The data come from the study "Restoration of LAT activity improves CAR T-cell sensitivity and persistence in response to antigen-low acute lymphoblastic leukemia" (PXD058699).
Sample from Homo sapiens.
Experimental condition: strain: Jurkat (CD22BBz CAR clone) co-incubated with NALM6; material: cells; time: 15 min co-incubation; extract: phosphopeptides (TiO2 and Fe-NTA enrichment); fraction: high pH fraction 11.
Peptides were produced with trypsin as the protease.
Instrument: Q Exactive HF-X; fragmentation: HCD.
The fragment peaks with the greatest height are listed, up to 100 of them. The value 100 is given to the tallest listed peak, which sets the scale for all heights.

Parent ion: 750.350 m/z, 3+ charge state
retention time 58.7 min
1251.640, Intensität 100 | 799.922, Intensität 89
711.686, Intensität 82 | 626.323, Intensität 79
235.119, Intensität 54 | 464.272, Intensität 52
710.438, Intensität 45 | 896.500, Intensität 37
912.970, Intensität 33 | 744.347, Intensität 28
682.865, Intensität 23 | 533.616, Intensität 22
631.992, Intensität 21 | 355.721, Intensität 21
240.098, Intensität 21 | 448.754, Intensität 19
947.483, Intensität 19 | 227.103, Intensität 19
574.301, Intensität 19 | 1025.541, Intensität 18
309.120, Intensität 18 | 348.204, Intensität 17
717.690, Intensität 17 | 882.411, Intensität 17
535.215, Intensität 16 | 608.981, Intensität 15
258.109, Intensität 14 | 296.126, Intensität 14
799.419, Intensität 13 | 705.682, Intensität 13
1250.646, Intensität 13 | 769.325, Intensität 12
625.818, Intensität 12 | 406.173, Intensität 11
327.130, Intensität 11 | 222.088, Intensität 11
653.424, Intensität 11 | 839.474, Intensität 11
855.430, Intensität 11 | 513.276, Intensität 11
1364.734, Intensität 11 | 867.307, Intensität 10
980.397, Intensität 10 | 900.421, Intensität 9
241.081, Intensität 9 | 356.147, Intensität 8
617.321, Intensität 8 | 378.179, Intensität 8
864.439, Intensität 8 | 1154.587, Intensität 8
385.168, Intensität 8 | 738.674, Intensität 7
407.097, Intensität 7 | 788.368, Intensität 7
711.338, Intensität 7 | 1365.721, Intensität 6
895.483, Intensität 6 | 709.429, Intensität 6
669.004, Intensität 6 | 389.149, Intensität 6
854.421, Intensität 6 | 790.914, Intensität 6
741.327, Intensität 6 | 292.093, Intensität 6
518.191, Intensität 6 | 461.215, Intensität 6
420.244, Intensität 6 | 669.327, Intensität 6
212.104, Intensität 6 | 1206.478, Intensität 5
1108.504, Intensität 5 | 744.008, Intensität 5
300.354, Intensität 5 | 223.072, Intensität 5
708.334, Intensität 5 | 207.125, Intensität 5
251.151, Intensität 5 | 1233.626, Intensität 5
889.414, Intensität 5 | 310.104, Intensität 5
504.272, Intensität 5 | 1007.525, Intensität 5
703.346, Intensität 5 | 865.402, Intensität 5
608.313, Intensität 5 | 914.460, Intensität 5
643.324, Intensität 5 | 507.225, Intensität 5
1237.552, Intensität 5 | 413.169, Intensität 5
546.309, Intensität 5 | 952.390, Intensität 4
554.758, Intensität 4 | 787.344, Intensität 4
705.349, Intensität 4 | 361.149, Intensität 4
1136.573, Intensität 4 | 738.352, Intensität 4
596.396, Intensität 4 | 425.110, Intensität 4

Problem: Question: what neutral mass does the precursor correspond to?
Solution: 2248.028 Da, the result of (m/z minus 1.00728) times 3.

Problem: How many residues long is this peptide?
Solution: 19 residues.

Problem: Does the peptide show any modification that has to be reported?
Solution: Yes. Modification entry: phosphorylation on S3, a SILAC label on K16 and a heavy SILAC label on R19.

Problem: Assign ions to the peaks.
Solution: 1251.640: y11, 799.922: y14²⁺, 626.323: y11²⁺, 235.119: internal-PH, 464.272: y3, 710.438: y6, 896.500: y8, 912.970: y16²⁺, 744.347: prec-H2O³⁺, 682.865: y12²⁺, 355.721: y6²⁺, 240.098: b2-H2O, 448.754: y8²⁺, 947.483: y17-H3PO4²⁺, 227.103: internal-PE, 574.301: internal-PEPHL, 1025.541: y9, 348.204: internal-PHL, 717.690: prec-H3PO4³⁺, 608.981: y16³⁺, 258.109: b2, 327.130: b3-H3PO4, 839.474: y7, 855.430: y15-H2O²⁺, 513.276: y9²⁺, 1364.734: y12, 867.307: b7-H2O, 980.397: b8-H2O, 900.421: b8-H3PO4, 241.081: b2-NH3, 356.147: internal-PEE, 617.321: y11-H2O²⁺, 864.439: y15²⁺, 1154.587: y10, 407.097: b3-H2O, 790.914: y14-H2O²⁺, 461.215: internal-PEPH, 420.244: y7²⁺, 1206.478: b10-H2O, 207.125: internal-PH-CO, 251.151: internal-HL, 1233.626: y11-H2O, 504.272: y9-H2O²⁺, 1007.525: y9-H2O, 703.346: internal-PHLPEE, 413.169: internal-PEEG, 787.344: b7-H3PO4, 1136.573: y10-H2O, 596.396: y4, 425.110: b3

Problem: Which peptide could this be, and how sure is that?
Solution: EQS[+79.9663]PEPHLPEEGEGGK[+4.0251]PWR[+6.0201] (near certain, 99%)